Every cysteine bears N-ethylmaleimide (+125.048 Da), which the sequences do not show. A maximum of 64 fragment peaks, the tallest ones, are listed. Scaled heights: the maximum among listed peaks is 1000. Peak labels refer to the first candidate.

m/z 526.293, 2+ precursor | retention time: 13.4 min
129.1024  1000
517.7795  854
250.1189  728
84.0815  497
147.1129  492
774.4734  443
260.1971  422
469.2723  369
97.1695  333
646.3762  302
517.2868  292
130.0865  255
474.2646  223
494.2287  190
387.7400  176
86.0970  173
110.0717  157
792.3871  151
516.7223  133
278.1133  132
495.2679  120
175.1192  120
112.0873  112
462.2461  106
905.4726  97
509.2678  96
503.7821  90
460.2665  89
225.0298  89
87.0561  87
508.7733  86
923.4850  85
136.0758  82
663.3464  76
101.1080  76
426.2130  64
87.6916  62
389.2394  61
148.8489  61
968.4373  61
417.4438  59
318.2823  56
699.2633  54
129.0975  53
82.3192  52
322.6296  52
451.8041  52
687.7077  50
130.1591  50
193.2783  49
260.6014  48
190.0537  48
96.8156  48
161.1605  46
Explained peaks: 147.1129 [y1]; 260.1971 [y2]; 389.2394 [y3]; 646.3762 [y5]; 774.4734 [y6]; 387.7400 [y6++]; 469.2723 [y7++]; 278.1133 [b2]; 663.3464 [b5]; 792.3871 [b6]; 905.4726 [b7]; 129.1024 [y1-H2O]; 130.0865 [y1-NH3]; 460.2665 [y7-H2O++]; 87.0561 [a1]; 250.1189 [a2]; 517.2868 [parent-H2O++]; 517.7795 [parent-NH3++]; 84.0815 [imm(K-NH3)]; 86.0970 [imm(L/I)]; 101.1080 [imm(K)]; 136.0758 [imm(Y)]
Plausible peptides:
1. NYKKEELK | 0.99
Mods: none
Theoretical neutral mass: 1050.5710 Da
Share of listed intensity explained: 70%
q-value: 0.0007
Measured neutral mass: 1050.571 Da

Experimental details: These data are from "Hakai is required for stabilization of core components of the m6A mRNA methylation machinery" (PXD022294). The sample originates from Drosophila melanogaster. Proteolysis was carried out with trypsin. These are HCD spectra acquired on Q Exactive Plus.